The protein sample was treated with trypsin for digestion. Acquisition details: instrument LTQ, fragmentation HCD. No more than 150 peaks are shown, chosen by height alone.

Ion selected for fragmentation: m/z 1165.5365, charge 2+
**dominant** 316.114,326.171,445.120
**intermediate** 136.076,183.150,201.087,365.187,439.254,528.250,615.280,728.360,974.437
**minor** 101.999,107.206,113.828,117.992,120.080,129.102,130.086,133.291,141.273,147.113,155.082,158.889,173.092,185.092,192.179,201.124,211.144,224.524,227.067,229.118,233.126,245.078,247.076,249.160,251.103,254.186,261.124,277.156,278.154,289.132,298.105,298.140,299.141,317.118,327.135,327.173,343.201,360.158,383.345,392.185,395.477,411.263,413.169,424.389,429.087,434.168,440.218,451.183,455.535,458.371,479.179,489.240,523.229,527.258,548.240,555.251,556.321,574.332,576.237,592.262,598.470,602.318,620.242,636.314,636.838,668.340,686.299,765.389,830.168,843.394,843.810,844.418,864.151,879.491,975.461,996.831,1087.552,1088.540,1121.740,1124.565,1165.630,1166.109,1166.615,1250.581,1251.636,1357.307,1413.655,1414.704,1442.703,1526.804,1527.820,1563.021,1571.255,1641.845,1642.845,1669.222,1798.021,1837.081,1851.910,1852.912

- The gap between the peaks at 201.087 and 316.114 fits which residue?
  The observed gap, 115.027, agrees with the residue mass of aspartate (D), 115.027.

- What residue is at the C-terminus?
  Lysine, written K.

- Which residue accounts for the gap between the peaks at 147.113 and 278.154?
  Peak-to-peak difference 131.041; matches methionine (M), residue mass 131.040.

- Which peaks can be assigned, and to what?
  y_1 +K 147.113, y_2 +M 278.154, y_3 +S 365.187, y_4 +Y 528.250, y_5 +S 615.280, y_6 +L 728.360, y_7 +D 843.394, y_8 +M 974.437, y_10 +YL 1250.581, y_11 +Y 1413.655, y_15 1851.910, b_2 +AE 201.087, b_3 +D 316.114, b_4 +Y 479.179, b_5 +P 576.237, y_1-H2O 129.102, y_1-NH3 130.086, y_2-NH3 261.124, b_3-H2O 298.105, a_2 173.092, a_4 451.183, a_5 548.240, int(PID) 326.171, int(LMD) 360.158, int(DLY) 392.185, int(PIDL) 439.254, int(LYY) 440.218, int(DLYY) 555.251, int(PIDLY) 602.318, int(PIDLYY) 765.389, immonium Y 136.076, b_3 iso1 317.118, int(PID) iso1 327.173, y_15 iso1 1852.912

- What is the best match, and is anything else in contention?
  AEDYPIDLYYLMDLSYSMK
Posterior probability: 99%

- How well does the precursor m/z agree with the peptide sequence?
  theoretical_mz=1165.5340; error=+2.2 ppm.

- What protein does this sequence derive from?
  Integrin beta-1 (ITGB1, P05556), residues 138 to 156.